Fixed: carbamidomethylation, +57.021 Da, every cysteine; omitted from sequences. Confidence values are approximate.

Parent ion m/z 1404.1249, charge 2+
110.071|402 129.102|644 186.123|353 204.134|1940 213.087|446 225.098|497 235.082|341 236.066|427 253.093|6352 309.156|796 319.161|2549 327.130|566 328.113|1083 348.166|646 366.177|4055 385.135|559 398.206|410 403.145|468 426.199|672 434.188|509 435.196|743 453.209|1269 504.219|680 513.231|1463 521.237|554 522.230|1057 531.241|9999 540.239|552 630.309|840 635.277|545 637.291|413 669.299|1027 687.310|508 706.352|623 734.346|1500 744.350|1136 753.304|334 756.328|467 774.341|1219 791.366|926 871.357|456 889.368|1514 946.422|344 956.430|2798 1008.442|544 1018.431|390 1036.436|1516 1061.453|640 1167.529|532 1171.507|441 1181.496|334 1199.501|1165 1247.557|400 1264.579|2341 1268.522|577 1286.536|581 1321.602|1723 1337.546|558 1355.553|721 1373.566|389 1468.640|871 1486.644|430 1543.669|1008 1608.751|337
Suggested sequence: DHLSSFSDFYSSLGPPNPDNVPDDGK [near certain]
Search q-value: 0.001
Precursor neutral mass: 2806.235 Da
Order not fixed by the main ion series: D1-H2, P16-N17, P18-D19, G25-K26
Interpreted peaks: 110.07 immonium H, 129.10 y1-H2O, 186.12 y2-H2O, 204.13 y2, 213.09 internal PD, 225.10 a2, 235.08 b2-H2O, 253.09 b2, 309.16 internal PPN, 319.16 y3, 327.13 internal NPD, 328.11 internal PDD, 348.17 b3-H2O, 366.18 b3, 385.14 internal PDDG, 426.20 internal PDNV, 434.19 y4, 435.20 b4-H2O, 453.21 b4, 513.23 y5-H2O, 521.24 internal PPNPD, 522.23 b5-H2O, 531.24 y5, 540.24 b5, 630.31 y6, 635.28 internal PPNPDN, 637.29 internal PNPDNV, 669.30 b6-H2O, 687.31 b6, 744.35 y7, 756.33 b7-H2O, 774.34 b7, 871.36 b8-H2O, 889.37 b8, 956.43 y9, 1008.44 a9, 1018.43 b9-H2O, 1036.44 b9, 1167.53 y11, 1171.51 a10, 1181.50 b10-H2O, 1199.50 b10, 1247.56 y12-NH3, 1264.58 y12, 1268.52 b11-H2O, 1286.54 b11, 1321.60 y13, 1355.55 b12-H2O, 1373.57 b12, 1468.64 b13-H2O, 1486.64 b13, 1543.67 b14, 1608.75 y16

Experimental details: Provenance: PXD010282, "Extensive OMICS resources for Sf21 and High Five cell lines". Organisms in this study: Spodoptera frugiperda and Trichoplusia ni. Conditions of this sample: strain: Sf21; material: cells; extract: tryptic peptides, high pH reversed-phase prefractionated; method: MaxQuant Andromeda peak list, HCD FTMS. Enzyme: trypsin. Charge deconvolution was applied to those fragments whose charge was readable.